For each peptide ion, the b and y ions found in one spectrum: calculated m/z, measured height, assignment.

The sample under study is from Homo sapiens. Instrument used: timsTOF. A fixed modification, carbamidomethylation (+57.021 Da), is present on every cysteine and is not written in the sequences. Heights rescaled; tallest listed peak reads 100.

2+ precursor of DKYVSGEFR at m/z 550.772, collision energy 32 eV
244.129 : 60 [b2]
407.193 : 36 [b3]
508.251 : 51 [y4]
593.293 : 46 [b5]
595.283 : 100 [y5]
694.352 : 85 [y6]
857.415 : 53 [y7]

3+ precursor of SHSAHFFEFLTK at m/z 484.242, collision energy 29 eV
225.098 : 14 [b2]
248.160 : 12 [y2]
260.617 : 16 [b5^2+]
312.130 : 11 [b3]
319.181 : 8 [y5^2+]
334.151 : 18 [b6^2+]
361.245 : 25 [y3]
383.167 : 41 [b4]
407.685 : 27 [b7^2+]
466.250 : 15 [y7^2+]
472.206 : 100 [b8^2+]
508.313 : 39 [y4]
520.226 : 83 [b5]
534.779 : 28 [y8^2+]
545.741 : 33 [b9^2+]
570.298 : 17 [y9^2+]
602.283 : 11 [b10^2+]
613.814 : 15 [y10^2+]
637.356 : 60 [y5]
667.295 : 70 [b6]
682.343 : 8 [y11^2+]
784.424 : 67 [y6]
814.363 : 28 [b7]
931.492 : 18 [y7]
943.406 : 32 [b8]
1068.551 : 4 [y8]
1090.474 : 14 [b9]
1139.588 : 9 [y9]
1203.558 : 14 [b10]

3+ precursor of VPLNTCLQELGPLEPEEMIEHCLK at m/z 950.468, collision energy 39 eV
557.286 : 35 [y4]
643.299 : 45 [y10^2+]
685.334 : 47 [b6]
707.821 : 99 [y11^2+]
799.413 : 97 [y6]
812.889 : 62 [y13^2+]
841.400 : 45 [y14^2+]
926.476 : 45 [b8]
1026.492 : 52 [y17^2+]
1055.519 : 40 [b9]
1168.603 : 31 [b10]
1188.539 : 45 [y9]
1225.625 : 57 [b11]
1270.595 : 100 [y21^2+]
1285.592 : 36 [y10]

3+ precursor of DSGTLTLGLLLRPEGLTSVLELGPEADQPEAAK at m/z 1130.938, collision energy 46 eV
474.219 : 70 [b5]
515.282 : 94 [y5]
556.765 : 100 [y11^2+]
643.341 : 58 [y6]
745.373 : 40 [b8]
858.457 : 91 [b9]
1055.500 : 34 [y10]
1083.604 : 89 [b21^2+]
1112.522 : 8 [y11]
1140.146 : 20 [b22^2+]
1240.726 : 51 [b12]

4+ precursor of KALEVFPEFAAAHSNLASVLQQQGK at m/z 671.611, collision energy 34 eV
313.223 : 6 [b3]
332.193 : 52 [y3]
444.251 : 50 [y8^2+]
460.251 : 68 [y4]
541.334 : 32 [b5]
588.310 : 60 [y5]
688.403 : 70 [b6]
701.394 : 100 [y6]
705.378 : 39 [y13^2+]
806.910 : 48 [b15^2+]
811.934 : 34 [y16^2+]
863.452 : 95 [b16^2+]
885.468 : 23 [y17^2+]
887.495 : 46 [y8]
898.970 : 29 [b17^2+]
914.498 : 30 [b8]
942.486 : 42 [b18^2+]
958.532 : 46 [y9]
998.516 : 18 [y19^2+]
1061.567 : 30 [b9]
1274.678 : 33 [b12]

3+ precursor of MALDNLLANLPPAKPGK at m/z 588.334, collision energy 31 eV
301.187 : 54 [y3]
316.169 : 62 [b3]
347.716 : 22 [y7^2+]
545.239 : 65 [b5]
597.372 : 50 [y6]
658.323 : 92 [b6]
694.425 : 48 [y7]
771.407 : 42 [b7]
807.509 : 19 [y8]
816.478 : 100 [y16^2+]
842.444 : 45 [b8]
921.552 : 19 [y9]
1069.571 : 45 [b10]
1105.673 : 33 [y11]
1218.757 : 22 [y12]